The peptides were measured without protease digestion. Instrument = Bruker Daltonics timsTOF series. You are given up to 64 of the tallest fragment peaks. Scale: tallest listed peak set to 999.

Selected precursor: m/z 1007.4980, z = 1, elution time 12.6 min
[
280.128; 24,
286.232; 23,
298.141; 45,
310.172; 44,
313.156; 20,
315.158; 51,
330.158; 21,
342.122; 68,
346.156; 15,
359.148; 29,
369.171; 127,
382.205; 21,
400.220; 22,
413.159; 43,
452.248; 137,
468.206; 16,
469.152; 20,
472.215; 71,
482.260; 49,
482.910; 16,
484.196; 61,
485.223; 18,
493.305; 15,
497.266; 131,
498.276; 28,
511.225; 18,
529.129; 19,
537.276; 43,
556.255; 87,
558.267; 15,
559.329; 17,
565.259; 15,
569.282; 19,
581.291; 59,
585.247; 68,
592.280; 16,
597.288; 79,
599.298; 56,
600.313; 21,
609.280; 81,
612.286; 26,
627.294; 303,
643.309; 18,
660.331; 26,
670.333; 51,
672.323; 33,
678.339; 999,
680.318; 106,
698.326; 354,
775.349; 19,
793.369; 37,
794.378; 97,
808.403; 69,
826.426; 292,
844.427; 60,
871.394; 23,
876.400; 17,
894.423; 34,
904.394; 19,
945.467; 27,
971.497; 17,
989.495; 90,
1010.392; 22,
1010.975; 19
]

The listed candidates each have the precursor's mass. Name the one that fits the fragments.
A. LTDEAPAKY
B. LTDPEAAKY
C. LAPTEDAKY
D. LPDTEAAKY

B - LTDPEAAKY. Totals of matched b and y ions: 8 for A, 11 for B, 5 for C and 8 for D.

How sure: 99%
Matched peaks: 310.172 y2, 452.248 y4, 581.291 y5, 678.339 y6, 793.369 y7, 894.423 y8, 330.158 b3, 556.255 b5, 627.294 b6, 698.326 b7, 826.426 b8, 660.331 y6-H2O, 775.349 y7-H2O, 876.400 y8-H2O, 609.280 b6-H2O, 680.318 b7-H2O, 808.403 b8-H2O, 599.298 a6, 670.333 a7, 989.495 prec-H2O, 280.128 internal PEA-H2O, 298.141 internal PEA, 342.122 internal DPE, 369.171 internal PEAA, 400.220 internal EAAK, 413.159 internal DPEA, 497.266 internal PEAAK, 498.276 internal PEAAK 13C